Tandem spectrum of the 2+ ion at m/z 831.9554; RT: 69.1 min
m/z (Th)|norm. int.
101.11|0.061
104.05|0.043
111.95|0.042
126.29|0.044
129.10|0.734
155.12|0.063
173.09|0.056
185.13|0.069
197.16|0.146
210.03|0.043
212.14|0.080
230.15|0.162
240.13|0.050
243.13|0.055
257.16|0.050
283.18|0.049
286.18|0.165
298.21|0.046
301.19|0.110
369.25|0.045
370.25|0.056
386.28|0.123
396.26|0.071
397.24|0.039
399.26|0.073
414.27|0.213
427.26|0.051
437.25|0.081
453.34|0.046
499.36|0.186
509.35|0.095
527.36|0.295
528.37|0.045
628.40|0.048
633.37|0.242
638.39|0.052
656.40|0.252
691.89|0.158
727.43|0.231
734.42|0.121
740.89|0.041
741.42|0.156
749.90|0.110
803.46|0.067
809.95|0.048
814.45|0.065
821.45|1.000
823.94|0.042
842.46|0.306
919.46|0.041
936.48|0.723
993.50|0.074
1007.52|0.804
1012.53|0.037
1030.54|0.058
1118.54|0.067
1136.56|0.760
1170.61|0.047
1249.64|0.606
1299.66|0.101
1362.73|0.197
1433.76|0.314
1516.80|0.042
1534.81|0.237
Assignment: KTALLEAN(deam)STPVRVY - firm, 99%
Mods: deamidation on N8
Chemical formula: C74H123N19O24
Calculated mass: 1661.8988 Da
Cleavages seen: 13 of 14
Protein: Isoform 2 of Pleckstrin homology domain-containing family B member 1 (PLEKHB1, Q9UF11-2)
Residues: 120-134
Measured neutral mass: 1661.896 Da
Order not shown by the fragments: P11-V12
What each peak is: 437.25: y3, 633.37: y5, 734.42: y6, 821.45: y7, 936.48: y8, 1007.52: y9, 1136.56: y10, 1249.64: y11, 1362.73: y12, 1433.76: y13, 1534.81: y14, 230.15: b2, 301.19: b3, 414.27: b4, 527.36: b5, 656.40: b6, 727.43: b7, 842.46: b8, 1030.54: b10, 691.89: b13++, 741.42: b14++, 1118.54: y10-H2O, 1516.80: y14-H2O, 212.14: b2-H2O, 283.18: b3-H2O, 396.26: b4-H2O, 397.24: b4-NH3, 509.35: b5-H2O, 638.39: b6-H2O, 1012.53: b10-H2O, 101.11: a1, 386.28: a4, 499.36: a5, 628.40: a6, 173.09: TA internal, 185.13: AL internal, 243.13: LE internal, 286.18: TAL internal, 298.21: ALL internal, 399.26: TALL internal, 427.26: ALLE internal

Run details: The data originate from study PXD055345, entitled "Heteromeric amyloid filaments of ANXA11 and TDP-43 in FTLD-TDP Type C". The specimen is from Homo sapiens. Recorded for this sample: material: prefrontal cortex, sarkosyl-insoluble filament extract; clinical group: FTLD-TDP type C; extract: sarkosyl-insoluble, chymotrypsin digest; fraction: 3. The sample was digested using chymotrypsin. Instrument: Q Exactive Plus, HCD.